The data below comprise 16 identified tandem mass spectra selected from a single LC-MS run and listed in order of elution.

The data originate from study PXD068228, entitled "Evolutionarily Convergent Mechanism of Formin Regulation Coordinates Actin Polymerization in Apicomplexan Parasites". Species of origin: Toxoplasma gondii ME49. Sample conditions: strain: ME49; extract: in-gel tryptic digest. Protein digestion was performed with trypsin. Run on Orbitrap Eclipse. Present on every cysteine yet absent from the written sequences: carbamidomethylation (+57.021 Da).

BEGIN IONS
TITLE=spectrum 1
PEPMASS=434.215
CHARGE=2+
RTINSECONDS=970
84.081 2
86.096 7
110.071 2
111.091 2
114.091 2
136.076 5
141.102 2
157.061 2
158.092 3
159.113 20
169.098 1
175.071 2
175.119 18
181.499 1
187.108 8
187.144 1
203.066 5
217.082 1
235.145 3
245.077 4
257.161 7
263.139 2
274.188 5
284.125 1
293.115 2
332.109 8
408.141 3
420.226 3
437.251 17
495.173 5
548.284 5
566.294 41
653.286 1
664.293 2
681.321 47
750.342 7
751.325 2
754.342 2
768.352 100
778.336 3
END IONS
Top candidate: VSDEYVR
Match confidence: 0.99
Cleavages seen: 6 of 6
Taxon: Toxoplasma gondii
Fragment ions: 136.08: imm(Y); 158.09: y1-NH3; 159.11: a2; 169.10: b2-H2O; 175.07: internal SD-CO; 175.12: y1; 187.11: b2; 203.07: internal SD; 217.08: internal DE-CO; 235.15: internal YV-CO; 245.08: internal DE; 257.16: y2-NH3; 263.14: internal YV; 274.19: y2; 284.13: b3-H2O; 293.12: internal EY; 332.11: internal SDE; 408.14: internal DEY; 420.23: y3-NH3; 437.25: y3; 495.17: internal SDEY; 548.28: y4-H2O; 566.29: y4; 664.29: y5-NH3; 681.32: y5; 750.34: y6-H2O; 751.33: y6-NH3; 768.35: y6

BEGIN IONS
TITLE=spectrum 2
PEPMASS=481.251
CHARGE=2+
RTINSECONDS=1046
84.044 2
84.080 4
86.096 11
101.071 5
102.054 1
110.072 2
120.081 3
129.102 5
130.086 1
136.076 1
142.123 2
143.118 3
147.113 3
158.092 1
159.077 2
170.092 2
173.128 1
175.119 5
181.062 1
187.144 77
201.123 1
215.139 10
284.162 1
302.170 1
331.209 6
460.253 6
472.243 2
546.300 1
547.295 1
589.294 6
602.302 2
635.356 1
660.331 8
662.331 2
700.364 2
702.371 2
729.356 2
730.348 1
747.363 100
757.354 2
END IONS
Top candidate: TISAEEGVR
Match confidence: 0.99
Cleavages seen: 6 of 8
Taxon: Toxoplasma gondii
Fragment ions: 84.04: imm(E-H2O); 86.10: imm(L/I); 102.05: imm(E); 158.09: y1-NH3; 159.08: internal SA; 173.13: internal IS-CO; 175.12: y1; 187.14: a2; 201.12: internal IS; 215.14: b2; 284.16: b3-H2O; 302.17: b3; 331.21: y3; 460.25: y4; 472.24: parent-H2O^2; 589.29: y5; 660.33: y6; 729.36: y7-H2O; 747.36: y7

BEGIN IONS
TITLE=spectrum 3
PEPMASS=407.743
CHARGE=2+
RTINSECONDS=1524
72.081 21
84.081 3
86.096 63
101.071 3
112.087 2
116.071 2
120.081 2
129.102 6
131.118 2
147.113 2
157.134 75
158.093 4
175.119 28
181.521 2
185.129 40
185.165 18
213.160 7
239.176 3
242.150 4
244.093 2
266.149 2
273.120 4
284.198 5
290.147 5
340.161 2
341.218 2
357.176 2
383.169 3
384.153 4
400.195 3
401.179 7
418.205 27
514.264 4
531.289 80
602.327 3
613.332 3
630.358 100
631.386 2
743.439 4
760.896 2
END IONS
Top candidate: ALVLQDR
Match confidence: 0.99
Cleavages seen: 6 of 6
Taxon: Toxoplasma gondii
Fragment ions: 72.08: imm(V); 86.10: imm(L/I); 101.07: imm(Q); 112.09: imm(R-NH3); 157.13: a2; 158.09: y1-NH3; 175.12: y1; 185.13: b2; 185.17: internal LV-CO; 213.16: internal LV; 242.15: internal LQ; 244.09: internal QD; 266.15: y4^2; 273.12: y2-NH3; 284.20: b3; 290.15: y2; 341.22: internal VLQ; 357.18: internal LQD; 400.20: y3-H2O; 401.18: y3-NH3; 418.21: y3; 514.26: y4-NH3; 531.29: y4; 613.33: y5-NH3; 630.36: y5; 743.44: y6

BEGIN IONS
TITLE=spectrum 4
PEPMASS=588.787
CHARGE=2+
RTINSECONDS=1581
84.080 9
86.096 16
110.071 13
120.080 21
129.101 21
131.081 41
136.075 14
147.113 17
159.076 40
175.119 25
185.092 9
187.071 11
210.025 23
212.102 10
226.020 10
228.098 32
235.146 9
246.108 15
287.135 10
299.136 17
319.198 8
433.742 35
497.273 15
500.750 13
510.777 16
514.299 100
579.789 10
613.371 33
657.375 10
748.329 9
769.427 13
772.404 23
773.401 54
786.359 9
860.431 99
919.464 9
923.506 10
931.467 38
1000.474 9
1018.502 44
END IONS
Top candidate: SASASCVPLER
Match confidence: 0.99
Cleavages seen: 7 of 10
Taxon: Toxoplasma gondii
Fragment ions: 86.10: imm(L/I); 131.08: a2; 159.08: b2; 175.12: y1; 228.10: b3-H2O; 246.11: b3; 287.14: y2-NH3; 299.14: b4-H2O; 497.27: y4-NH3; 500.75: y9-H2O^2; 514.30: y4; 579.79: parent-H2O^2; 613.37: y5; 773.40: y6; 860.43: y7; 931.47: y8; 1018.50: y9

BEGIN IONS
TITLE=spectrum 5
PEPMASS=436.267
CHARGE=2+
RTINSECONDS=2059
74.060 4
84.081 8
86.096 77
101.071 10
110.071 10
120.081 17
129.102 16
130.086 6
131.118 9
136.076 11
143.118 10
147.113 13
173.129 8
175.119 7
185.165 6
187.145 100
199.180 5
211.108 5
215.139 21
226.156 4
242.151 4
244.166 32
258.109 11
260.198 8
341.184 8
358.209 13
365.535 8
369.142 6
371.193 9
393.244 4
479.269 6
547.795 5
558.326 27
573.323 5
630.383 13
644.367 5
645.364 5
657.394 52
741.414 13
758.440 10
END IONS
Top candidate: TLVSINPK
Match confidence: 0.99
Cleavages seen: 5 of 7
Taxon: Toxoplasma gondii
Fragment ions: 74.06: a1; 84.08: imm(K-NH3); 86.10: imm(L/I); 129.10: y1-H2O; 130.09: y1-NH3; 147.11: y1; 187.15: a2; 215.14: b2; 226.16: y2-H2O; 244.17: y2; 341.18: y3-NH3; 358.21: y3; 558.33: y5; 657.39: y6

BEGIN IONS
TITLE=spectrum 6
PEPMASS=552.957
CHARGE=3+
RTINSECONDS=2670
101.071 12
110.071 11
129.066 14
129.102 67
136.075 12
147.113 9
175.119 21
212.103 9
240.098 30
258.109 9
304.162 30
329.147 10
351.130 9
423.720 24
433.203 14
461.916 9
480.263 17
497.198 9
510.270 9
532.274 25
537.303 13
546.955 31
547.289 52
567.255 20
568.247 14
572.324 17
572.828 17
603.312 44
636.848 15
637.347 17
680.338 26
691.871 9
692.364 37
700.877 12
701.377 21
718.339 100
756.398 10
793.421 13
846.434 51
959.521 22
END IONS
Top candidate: QQQEALLKDAVEER
Match confidence: 0.99
Cleavages seen: 12 of 13
Taxon: Toxoplasma gondii
Fragment ions: 101.07: a1; 175.12: y1; 240.10: b2-NH3; 258.11: internal QE; 304.16: y2; 329.15: internal QEA; 423.72: y7^2; 433.20: y3; 480.26: y8^2; 497.20: b4-NH3; 510.27: y13^3; 532.27: y4; 546.96: parent-H2O^3; 547.29: parent-H2O^3+i; 567.26: b5-H2O; 572.32: y10^2; 572.83: y10^2+i; 603.31: y5; 636.85: y11^2; 637.35: y11^2+i; 680.34: b6-H2O; 691.87: y12-H2O^2; 692.36: y12-NH3^2; 700.88: y12^2; 701.38: y12^2+i; 718.34: y6; 756.40: y13-NH3^2; 793.42: b7-H2O; 846.43: y7; 959.52: y8

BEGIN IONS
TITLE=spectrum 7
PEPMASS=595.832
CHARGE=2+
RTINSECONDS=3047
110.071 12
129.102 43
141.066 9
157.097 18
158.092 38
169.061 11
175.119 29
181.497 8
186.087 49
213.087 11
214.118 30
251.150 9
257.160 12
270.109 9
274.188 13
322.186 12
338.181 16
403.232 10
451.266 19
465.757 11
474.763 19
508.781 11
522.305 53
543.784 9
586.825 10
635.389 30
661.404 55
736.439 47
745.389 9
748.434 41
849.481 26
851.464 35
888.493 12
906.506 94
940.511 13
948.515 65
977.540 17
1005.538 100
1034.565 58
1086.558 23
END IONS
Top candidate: GVGAGTSPLLYR
Match confidence: 0.99
Cleavages seen: 9 of 11
Taxon: Toxoplasma gondii
Fragment ions: 129.10: a2; 157.10: b2; 158.09: y1-NH3; 175.12: y1; 214.12: b3; 338.18: y2; 451.27: y3; 508.78: y10-H2O^2; 586.83: parent-H2O^2; 661.40: y5; 748.43: y6; 849.48: y7; 888.49: y8-H2O; 906.51: y8; 977.54: y9; 1034.57: y10
Likely co-fragmented peptide: NAGPDTIALYR (2+), giving 186.09: b2; 522.31: y4; 635.39: y5; 736.44: y6; 851.46: y7; 948.52: y8; 1005.54: y9

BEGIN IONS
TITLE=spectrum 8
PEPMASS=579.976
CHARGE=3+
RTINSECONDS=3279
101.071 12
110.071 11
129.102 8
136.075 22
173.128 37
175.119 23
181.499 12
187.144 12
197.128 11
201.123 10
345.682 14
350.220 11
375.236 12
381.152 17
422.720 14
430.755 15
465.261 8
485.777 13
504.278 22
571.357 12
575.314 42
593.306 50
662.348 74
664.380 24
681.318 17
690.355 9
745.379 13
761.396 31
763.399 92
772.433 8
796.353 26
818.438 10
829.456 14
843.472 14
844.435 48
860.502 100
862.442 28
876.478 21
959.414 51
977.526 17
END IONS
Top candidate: VLHGADPATLTSAELSR
Match confidence: 0.99
Cleavages seen: 11 of 16
Taxon: Toxoplasma gondii
Fragment ions: 110.07: imm(H); 173.13: internal LS-CO; 175.12: y1; 201.12: internal LS; 345.68: b7^2; 350.22: b3; 375.24: y3; 381.15: internal HGAD; 422.72: b9-H2O^2; 504.28: y4; 575.31: y5; 593.31: b6; 662.35: y6; 690.36: b7; 745.38: y7-H2O; 761.40: b8; 763.40: y7; 844.44: b9-H2O; 862.44: b9; 876.48: y8; 977.53: y9

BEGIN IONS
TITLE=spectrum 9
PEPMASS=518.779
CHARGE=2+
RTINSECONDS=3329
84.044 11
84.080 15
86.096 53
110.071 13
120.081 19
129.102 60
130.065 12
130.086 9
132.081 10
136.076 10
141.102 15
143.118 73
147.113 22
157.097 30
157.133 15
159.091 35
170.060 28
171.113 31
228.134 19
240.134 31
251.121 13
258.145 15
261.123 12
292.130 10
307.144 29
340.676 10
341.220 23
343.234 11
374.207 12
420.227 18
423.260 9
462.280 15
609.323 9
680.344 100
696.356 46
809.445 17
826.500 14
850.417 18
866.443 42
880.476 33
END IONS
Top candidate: AVSVPYLCK
Match confidence: 0.99
Cleavages seen: 6 of 8
Taxon: Toxoplasma gondii
Fragment ions: 84.08: imm(K-NH3); 86.10: imm(L/I); 129.10: y1-H2O; 130.09: y1-NH3; 136.08: imm(Y); 143.12: a2; 147.11: y1; 171.11: b2; 240.13: b3-H2O; 258.15: b3; 261.12: internal PY; 307.14: y2; 340.68: y5^2; 374.21: internal PYL; 420.23: y3; 680.34: y5; 866.44: y7

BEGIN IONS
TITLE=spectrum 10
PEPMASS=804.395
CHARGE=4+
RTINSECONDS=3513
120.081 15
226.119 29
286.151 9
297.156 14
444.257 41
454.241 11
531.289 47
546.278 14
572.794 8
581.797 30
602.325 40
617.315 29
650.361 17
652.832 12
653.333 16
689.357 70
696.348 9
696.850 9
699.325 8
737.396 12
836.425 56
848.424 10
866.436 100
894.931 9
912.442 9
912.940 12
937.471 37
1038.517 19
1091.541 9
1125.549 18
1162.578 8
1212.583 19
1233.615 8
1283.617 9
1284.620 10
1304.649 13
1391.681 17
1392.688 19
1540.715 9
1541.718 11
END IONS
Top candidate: ERPAPVSEPQAAASPSVGAEASSTTFSASPATR
Match confidence: 0.99
Cleavages seen: 21 of 32
Taxon: Toxoplasma gondii
Fragment ions: 120.08: imm(F); 226.12: internal PQ; 286.15: b2; 297.16: internal PQA; 444.26: y4; 454.24: b4; 531.29: y5; 546.28: b10^2; 572.79: b11-H2O^2; 581.80: b11^2; 602.33: y6; 617.32: b12^2; 650.36: b6; 652.83: b13^2; 653.33: b13^2+i; 689.36: y7; 696.35: b14^2; 696.85: b14^2+i; 737.40: b7; 836.43: y8; 848.42: b8-H2O; 866.44: b8; 912.44: y19^2; 912.94: y19^2+i; 937.47: y9; 1038.52: y10; 1091.54: b10; 1125.55: y11; 1162.58: b11; 1212.58: y12; 1233.62: b12; 1283.62: y13; 1284.62: y13+i; 1304.65: b13; 1391.68: b14; 1392.69: b14+i; 1540.72: y16; 1541.72: y16+i

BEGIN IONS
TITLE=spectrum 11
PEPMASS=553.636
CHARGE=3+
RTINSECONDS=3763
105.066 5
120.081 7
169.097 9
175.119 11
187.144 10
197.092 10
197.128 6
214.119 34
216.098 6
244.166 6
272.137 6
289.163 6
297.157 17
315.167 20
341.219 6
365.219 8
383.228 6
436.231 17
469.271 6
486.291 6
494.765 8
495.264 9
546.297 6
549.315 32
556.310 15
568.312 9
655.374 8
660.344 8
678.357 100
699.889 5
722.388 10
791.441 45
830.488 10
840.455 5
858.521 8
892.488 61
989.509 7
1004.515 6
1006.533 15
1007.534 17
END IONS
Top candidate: YPPPLPGPGQVSAGPPK
Match confidence: 0.90
Cleavages seen: 9 of 16
Taxon: Toxoplasma gondii
Fragment ions: 244.17: y2; 341.22: y3; 469.27: y5; 546.30: y12^2; 556.31: y6; 568.31: b5; 655.37: y7; 699.89: y15^2; 722.39: b7; 840.46: y9; 1004.52: b10
Likely co-fragmented peptide: VNTIELFNR (2+), giving 175.12: y1; 214.12: b2; 289.16: y2; 315.17: b3; 436.23: y3; 549.32: y4; 678.36: y5; 791.44: y6; 892.49: y7; 1006.53: y8

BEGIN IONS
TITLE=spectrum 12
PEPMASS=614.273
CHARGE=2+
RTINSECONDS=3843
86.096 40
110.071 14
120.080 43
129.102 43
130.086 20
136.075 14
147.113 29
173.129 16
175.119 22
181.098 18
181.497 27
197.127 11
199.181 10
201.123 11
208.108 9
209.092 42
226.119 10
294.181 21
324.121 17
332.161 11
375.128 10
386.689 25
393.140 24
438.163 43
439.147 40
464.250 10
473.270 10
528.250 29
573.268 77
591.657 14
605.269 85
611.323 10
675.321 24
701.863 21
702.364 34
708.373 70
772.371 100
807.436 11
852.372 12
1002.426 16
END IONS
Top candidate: QPDDPFSM(+15.99)FK
Match confidence: 0.99
Cleavages seen: 6 of 9
Taxon: Toxoplasma gondii
Fragment ions: 120.08: imm(F); 129.10: y1-H2O; 130.09: y1-NH3; 147.11: y1; 208.11: b2-H2O; 209.09: b2-NH3; 226.12: b2; 294.18: y2; 324.12: b3-NH3; 332.16: internal PFS; 386.69: y6^2; 438.16: b4-H2O; 439.15: b4-NH3; 464.25: y4-CH4SO; 528.25: y4; 605.27: parent-H2O^2; 611.32: y5-CH4SO; 675.32: y5; 708.37: y6-CH4SO; 772.37: y6; 1002.43: y8

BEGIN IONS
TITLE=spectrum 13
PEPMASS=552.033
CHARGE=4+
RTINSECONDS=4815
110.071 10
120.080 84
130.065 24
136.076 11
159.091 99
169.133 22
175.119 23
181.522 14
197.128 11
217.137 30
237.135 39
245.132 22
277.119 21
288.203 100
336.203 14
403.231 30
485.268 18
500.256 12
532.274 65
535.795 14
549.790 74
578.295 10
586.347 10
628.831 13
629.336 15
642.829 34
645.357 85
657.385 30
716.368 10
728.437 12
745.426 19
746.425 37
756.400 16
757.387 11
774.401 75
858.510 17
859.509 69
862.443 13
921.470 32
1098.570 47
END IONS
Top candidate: VHVLHAPTNEWFEIEDLR
Match confidence: 0.99
Cleavages seen: 13 of 17
Taxon: Toxoplasma gondii
Fragment ions: 110.07: imm(H); 120.08: imm(F); 159.09: imm(W); 175.12: y1; 237.14: b2; 277.12: internal FE; 288.20: y2; 336.20: b3; 403.23: y3; 485.27: b9^2; 532.27: y4; 549.79: b10^2; 586.35: b5; 642.83: b11^2; 645.36: y5; 657.39: b6; 716.37: b12^2; 774.40: y6; 921.47: y7; 1098.57: b10

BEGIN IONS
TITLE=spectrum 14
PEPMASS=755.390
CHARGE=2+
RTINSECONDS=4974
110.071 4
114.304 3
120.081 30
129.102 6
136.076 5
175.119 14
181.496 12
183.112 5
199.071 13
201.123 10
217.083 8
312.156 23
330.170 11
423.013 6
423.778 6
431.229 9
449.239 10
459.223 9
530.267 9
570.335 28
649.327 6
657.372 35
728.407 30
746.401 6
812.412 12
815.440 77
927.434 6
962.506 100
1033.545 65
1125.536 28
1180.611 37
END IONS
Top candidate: ESLFAFSASPGQLR
Match confidence: 0.99
Cleavages seen: 9 of 13
Taxon: Toxoplasma gondii
Fragment ions: 120.08: imm(F); 175.12: y1; 199.07: b2-H2O; 217.08: b2; 312.16: b3-H2O; 330.17: b3; 459.22: b4-H2O; 530.27: b5-H2O; 570.34: y5; 657.37: y6; 728.41: y7; 815.44: y8; 962.51: y9; 1033.55: y10; 1180.61: y11
Likely co-fragmented peptide: VTFTELDGQM(+15.99)PTDSQFQFR (3+), giving 201.12: b2; 449.24: b4; 812.41: y6; 927.43: y7; 1125.54: y9

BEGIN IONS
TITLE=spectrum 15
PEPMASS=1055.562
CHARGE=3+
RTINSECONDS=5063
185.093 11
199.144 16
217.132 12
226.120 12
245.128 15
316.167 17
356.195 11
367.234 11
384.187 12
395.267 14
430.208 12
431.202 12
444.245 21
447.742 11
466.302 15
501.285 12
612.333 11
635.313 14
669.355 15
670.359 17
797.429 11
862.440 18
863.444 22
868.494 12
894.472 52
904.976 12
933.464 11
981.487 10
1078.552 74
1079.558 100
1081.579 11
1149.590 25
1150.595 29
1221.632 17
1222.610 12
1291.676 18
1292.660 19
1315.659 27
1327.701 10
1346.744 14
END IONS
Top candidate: VVLTAPAGASPQGPVPFAGGVAAAPSPGAGPAPEAK
Match confidence: 0.90
Cleavages seen: 10 of 35
Taxon: Toxoplasma gondii
Fragment ions: 185.09: internal SP; 199.14: b2; 217.13: internal PF-CO; 226.12: internal PQ; 245.13: internal PF; 316.17: internal PFA; 384.19: internal ASPQ; 395.27: b4-H2O; 430.21: internal PFAGG; 444.25: y4; 447.74: y10^2; 466.30: b5-H2O; 612.33: y6; 669.36: y7; 894.47: y10; 981.49: y11; 1078.55: y12; 1149.59: y13; 1150.60: y13+i; 1291.68: y15; 1292.66: y30^2

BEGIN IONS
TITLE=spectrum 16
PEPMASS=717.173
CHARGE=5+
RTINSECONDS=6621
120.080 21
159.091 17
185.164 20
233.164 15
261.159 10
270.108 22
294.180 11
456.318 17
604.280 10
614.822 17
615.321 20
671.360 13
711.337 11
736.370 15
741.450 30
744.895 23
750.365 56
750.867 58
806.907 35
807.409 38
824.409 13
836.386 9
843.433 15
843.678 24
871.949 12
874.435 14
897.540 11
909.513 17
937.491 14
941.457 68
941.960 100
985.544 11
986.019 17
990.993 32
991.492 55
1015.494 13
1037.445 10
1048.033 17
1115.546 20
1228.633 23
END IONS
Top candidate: VIFRGDADERPNEIPGDVIFILEQQEHAVFK
Match confidence: 0.90
Cleavages seen: 10 of 30
Taxon: Toxoplasma gondii
Fragment ions: 120.08: imm(F); 185.16: a2; 270.11: internal PGD; 294.18: y2; 614.82: y10^2; 615.32: y10^2+i; 671.36: y11^2; 744.90: y12^2; 750.37: b13^2; 750.87: b13^2+i; 806.91: b14^2; 807.41: b14^2+i; 874.44: b8; 941.46: b17^2; 941.96: b17^2+i; 990.99: b18^2; 991.49: b18^2+i; 1115.55: y9; 1228.63: y10
Likely co-fragmented peptide: ELLHGFVLWASGVGEVPLVK (3+), giving 456.32: y4; 741.45: y7; 897.54: y9; 909.51: b8